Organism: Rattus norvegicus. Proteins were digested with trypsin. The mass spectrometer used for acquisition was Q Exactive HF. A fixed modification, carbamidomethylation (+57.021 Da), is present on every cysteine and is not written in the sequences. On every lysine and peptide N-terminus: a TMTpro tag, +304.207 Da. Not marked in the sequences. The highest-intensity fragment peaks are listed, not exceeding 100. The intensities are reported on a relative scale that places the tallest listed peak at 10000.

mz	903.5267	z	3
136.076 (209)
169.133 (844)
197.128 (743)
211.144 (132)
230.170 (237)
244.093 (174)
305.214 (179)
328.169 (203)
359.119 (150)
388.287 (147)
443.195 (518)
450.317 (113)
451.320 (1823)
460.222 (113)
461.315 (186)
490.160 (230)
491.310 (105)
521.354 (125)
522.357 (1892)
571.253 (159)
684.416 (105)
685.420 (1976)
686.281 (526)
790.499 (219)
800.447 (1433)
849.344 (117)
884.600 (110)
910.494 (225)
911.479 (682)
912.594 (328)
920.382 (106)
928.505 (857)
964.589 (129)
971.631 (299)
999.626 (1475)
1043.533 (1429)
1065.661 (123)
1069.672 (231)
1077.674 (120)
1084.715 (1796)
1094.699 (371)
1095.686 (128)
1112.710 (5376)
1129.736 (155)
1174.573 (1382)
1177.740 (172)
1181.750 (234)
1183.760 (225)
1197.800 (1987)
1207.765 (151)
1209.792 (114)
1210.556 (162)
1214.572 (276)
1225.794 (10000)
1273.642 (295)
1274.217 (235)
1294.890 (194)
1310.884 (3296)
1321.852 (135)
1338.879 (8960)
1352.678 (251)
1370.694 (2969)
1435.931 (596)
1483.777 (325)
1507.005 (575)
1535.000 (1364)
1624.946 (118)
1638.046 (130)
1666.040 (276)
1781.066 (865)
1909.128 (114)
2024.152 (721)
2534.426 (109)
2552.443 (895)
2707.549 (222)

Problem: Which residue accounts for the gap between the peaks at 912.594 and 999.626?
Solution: The two peaks differ by 87.032; this matches serine (S), residue mass 87.032.

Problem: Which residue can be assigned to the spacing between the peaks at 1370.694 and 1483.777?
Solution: A gap of 113.083 fits leucine or isoleucine (L/I), residue mass 113.084.

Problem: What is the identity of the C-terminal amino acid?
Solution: It is lysine (K).

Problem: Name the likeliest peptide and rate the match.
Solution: RPILQSLLLPVMDQDYAK
Match confidence: 99%

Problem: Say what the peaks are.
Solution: 451.320 -> y1, 522.357 -> y2, 685.420 -> y3, 800.447 -> y4, 928.505 -> y5, 1043.533 -> y6, 1174.573 -> y7, 1273.642 -> y8, 1370.694 -> y9, 1483.777 -> y10, 461.315 -> b1, 912.594 -> b5, 999.626 -> b6, 1112.710 -> b7, 1225.794 -> b8, 1338.879 -> b9, 1435.931 -> b10, 1535.000 -> b11, 1666.040 -> b12, 1781.066 -> b13, 1909.128 -> b14, 2024.152 -> b15, 910.494 -> y5-H2O, 911.479 -> y5-NH3, 1352.678 -> y9-H2O, 491.310 -> b6-H2O 2+, 1094.699 -> b7-H2O, 1095.686 -> b7-NH3, 1321.852 -> b9-NH3, 884.600 -> a5, 971.631 -> a6, 1084.715 -> a7, 1197.800 -> a8, 1310.884 -> a9, 1507.005 -> a11, 1638.046 -> a12, 169.133 -> int(PV-CO), 197.128 -> int(PV), 211.144 -> int(PI), 244.093 -> int(DQ), 328.169 -> int(PVM), 359.119 -> int(DQD), 443.195 -> int(PVMD), 490.160 -> int(MDQD), 571.253 -> int(PVMDQ), 686.281 -> int(PVMDQD), 136.076 -> imm. Y, 305.214 -> cleaved tag

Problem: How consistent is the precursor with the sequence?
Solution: Expected m/z 903.5270; deviation -0.3 ppm.